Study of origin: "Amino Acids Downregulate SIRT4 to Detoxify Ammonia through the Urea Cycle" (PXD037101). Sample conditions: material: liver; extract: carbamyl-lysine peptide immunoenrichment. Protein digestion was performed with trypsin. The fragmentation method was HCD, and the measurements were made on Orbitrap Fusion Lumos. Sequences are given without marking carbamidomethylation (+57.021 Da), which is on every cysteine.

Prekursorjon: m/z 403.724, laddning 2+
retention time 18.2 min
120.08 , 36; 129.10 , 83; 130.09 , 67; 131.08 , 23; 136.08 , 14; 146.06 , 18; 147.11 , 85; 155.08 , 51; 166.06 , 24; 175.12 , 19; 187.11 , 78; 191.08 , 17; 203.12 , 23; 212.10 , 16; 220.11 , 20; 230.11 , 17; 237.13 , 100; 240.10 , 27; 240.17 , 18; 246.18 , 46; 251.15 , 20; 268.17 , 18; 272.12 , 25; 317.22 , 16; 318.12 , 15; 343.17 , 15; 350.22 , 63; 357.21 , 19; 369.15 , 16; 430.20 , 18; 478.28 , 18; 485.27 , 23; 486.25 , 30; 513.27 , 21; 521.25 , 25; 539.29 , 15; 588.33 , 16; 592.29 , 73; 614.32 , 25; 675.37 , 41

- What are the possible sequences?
  GPLGTSFK - 0.85; IPGASSFK - 0.05
Another sequence also explains some of the peaks.

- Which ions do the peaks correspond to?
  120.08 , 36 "Imm-F"; 129.10 , 83 "y1-H2O+"; 130.09 , 67 "y1-NH3+"; 131.08 , 23 "n/a"; 136.08 , 14 "n/a"; 146.06 , 18 "n/a"; 147.11 , 85 "y1+"; 155.08 , 51 "b2+"; 166.06 , 24 "n/a"; 175.12 , 19 "n/a"; 187.11 , 78 "n/a"; 191.08 , 17 "n/a"; 203.12 , 23 "n/a"; 212.10 , 16 "n/a"; 220.11 , 20 "n/a"; 230.11 , 17 "n/a"; 237.13 , 100 "n/a"; 240.10 , 27 "n/a"; 240.17 , 18 "a3+"; 246.18 , 46 "n/a"; 251.15 , 20 "n/a"; 268.17 , 18 "b3+"; 272.12 , 25 "n/a"; 317.22 , 16 "n/a"; 318.12 , 15 "n/a"; 343.17 , 15 "n/a"; 350.22 , 63 "n/a"; 357.21 , 19 "n/a"; 369.15 , 16 "n/a"; 430.20 , 18 "n/a"; 478.28 , 18 "n/a"; 485.27 , 23 "a6+"; 486.25 , 30 "n/a"; 513.27 , 21 "b6+"; 521.25 , 25 "n/a"; 539.29 , 15 "y5+"; 588.33 , 16 "n/a"; 592.29 , 73 "n/a"; 614.32 , 25 "n/a"; 675.37 , 41 "n/a"

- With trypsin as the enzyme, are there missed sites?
  Missed cleavages: none.

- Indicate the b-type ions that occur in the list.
  b2, b3 and b6.

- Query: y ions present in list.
  y1 and y5.